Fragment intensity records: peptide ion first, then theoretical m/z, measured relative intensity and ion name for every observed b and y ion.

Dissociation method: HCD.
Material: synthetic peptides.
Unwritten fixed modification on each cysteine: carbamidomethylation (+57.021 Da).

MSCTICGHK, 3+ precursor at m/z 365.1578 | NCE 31
[147.113, 240] y1
[219.080, 140] b2
[251.116, 50] y4++
[284.172, 330] y2
[307.658, 30] y5++
[341.193, 340] y3
[358.181, 30] y6++
[379.110, 40] b3
[438.197, 100] y7++
[480.158, 30] b4
[481.713, 40] y8++
[501.224, 999] y4
[614.308, 420] y5
[715.356, 659] y6
[875.386, 20] y7

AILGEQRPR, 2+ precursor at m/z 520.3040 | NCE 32
[175.119, 170] y1
[185.128, 829] b2
[272.172, 440] y2
[278.669, 659] y4++
[298.213, 90] b3
[343.191, 50] y5++
[355.234, 40] b4
[371.701, 150] y6++
[428.243, 999] y7++
[484.277, 60] b5
[484.785, 310] y8++
[556.331, 220] y4
[612.335, 20] b6
[685.374, 60] y5
[742.395, 430] y6
[768.436, 220] b7
[855.480, 440] y7
[865.489, 70] b8

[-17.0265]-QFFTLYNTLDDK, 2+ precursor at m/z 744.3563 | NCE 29
[147.113, 30] y1
[259.108, 20] b2
[262.140, 110] y2
[377.167, 170] y3
[406.176, 170] b3
[491.248, 20] y8++
[507.224, 400] b4
[541.772, 20] y9++
[591.298, 120] y5
[615.306, 10] y10++
[620.308, 50] b5
[705.341, 360] y6
[783.371, 20] b6
[868.405, 999] y7
[981.489, 330] y8
[998.462, 10] b8
[1082.536, 170] y9

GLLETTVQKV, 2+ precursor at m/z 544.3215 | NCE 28
[118.086, 70] y1
[171.113, 430] b2
[246.181, 370] y2
[284.197, 370] b3
[374.240, 160] y3
[459.269, 190] y8++
[473.308, 120] y4
[514.287, 60] b5
[574.356, 290] y5
[615.335, 50] b6
[675.404, 969] y6
[714.403, 40] b7
[804.446, 999] y7
[842.462, 40] b8
[917.530, 629] y8